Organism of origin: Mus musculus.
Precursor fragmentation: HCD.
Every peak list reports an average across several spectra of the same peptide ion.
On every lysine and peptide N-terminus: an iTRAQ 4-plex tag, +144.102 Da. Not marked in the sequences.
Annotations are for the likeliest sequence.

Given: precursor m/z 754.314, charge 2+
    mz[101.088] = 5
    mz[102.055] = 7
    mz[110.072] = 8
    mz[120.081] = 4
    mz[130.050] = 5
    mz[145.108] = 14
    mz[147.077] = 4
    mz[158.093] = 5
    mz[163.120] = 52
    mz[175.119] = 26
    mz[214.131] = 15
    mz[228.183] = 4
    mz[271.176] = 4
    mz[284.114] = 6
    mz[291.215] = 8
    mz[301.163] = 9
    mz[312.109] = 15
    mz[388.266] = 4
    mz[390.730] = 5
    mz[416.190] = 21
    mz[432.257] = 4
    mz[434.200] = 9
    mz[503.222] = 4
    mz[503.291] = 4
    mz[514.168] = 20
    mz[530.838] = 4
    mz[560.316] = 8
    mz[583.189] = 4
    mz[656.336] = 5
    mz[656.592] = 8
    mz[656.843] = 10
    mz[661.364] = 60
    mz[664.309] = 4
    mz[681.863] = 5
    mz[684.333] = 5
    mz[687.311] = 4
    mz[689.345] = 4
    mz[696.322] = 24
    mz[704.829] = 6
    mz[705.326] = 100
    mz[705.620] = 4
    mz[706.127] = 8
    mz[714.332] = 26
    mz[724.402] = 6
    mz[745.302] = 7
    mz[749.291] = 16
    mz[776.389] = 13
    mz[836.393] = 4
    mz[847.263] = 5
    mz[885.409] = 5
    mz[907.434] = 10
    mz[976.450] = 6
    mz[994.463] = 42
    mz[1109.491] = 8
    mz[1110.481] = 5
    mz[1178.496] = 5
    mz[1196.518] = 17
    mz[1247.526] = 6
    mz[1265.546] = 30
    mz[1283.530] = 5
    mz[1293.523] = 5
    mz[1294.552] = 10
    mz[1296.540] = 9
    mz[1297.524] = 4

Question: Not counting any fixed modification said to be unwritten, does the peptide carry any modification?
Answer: Affirmative: phosphorylation on S1.

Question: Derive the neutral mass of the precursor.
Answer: 1506.613 Da, calculated as (m/z − 1.00728) × 2.

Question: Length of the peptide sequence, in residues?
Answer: The peptide has 13 residues.

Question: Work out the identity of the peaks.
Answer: 175.119 y1 | 432.257 y4 | 503.291 y5 | 560.316 y6 | 661.364 y7 | 776.389 y8 | 907.434 y9 | 994.463 y10 | 1109.491 y11 | 1196.518 y12 | 312.109 b1 | 514.168 b3 | 847.263 b6 | 158.093 y1-NH3 | 271.176 y2-NH3 | 976.450 y10-H2O | 301.163 b2-H3PO4 | 416.190 b3-H3PO4 | 503.222 b4-H3PO4 | 583.189 b4-H2O | 749.291 b6-H3PO4 | 284.114 a1 | 705.326 parent-H3PO4^2+ | 745.302 parent-H2O^2+ | 145.108 cleaved tag | 1110.481 y11 M+1

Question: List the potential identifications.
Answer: S(ph)SDSMDTGAGSIR - very high, 99%